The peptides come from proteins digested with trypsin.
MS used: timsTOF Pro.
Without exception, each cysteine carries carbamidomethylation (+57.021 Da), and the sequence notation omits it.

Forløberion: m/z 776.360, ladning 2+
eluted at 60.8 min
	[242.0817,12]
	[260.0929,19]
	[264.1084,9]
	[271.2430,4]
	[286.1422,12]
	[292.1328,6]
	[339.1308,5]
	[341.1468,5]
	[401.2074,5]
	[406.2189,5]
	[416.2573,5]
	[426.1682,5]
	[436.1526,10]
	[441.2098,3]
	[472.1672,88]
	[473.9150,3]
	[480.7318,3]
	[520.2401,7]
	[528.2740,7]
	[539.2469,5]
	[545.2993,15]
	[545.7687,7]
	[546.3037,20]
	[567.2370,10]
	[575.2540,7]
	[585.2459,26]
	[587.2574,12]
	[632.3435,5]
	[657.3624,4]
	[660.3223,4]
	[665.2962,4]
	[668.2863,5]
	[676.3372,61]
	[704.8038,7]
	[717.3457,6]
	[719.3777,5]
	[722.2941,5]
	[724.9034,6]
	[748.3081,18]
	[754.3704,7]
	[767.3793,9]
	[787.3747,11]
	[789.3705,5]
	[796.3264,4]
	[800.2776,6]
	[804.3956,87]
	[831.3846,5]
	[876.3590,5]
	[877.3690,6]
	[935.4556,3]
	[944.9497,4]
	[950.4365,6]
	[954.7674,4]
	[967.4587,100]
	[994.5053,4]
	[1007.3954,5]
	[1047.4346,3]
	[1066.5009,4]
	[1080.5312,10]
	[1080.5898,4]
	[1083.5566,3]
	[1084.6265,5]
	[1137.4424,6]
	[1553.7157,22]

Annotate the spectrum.
416.26 (y3 +QIR) | 545.30 (y4 +E) | 676.34 (y5 +M) | 804.40 (y6 +Q) | 967.46 (y7 +Y) | 1080.53 (y8 +L) | 472.17 (b5) | 585.25 (b6 +L) | 748.31 (b7 +Y) | 876.36 (b8 +Q) | 1007.40 (b9 +M) | 528.27 (y4-NH3) | 787.37 (y6-NH3) | 950.44 (y7-NH3) | 339.13 (b4-H2O) | 567.24 (b6-H2O) | 877.37 (b8 isotope)

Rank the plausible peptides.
{"(-17.03)-QTSGDLYQMEQIR": 0.99}

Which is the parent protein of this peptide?
N-acetylneuraminate lyase (nanA, P0A6L5), residues 166 to 178.

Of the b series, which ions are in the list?
b5, b6, b7, b8 and b9.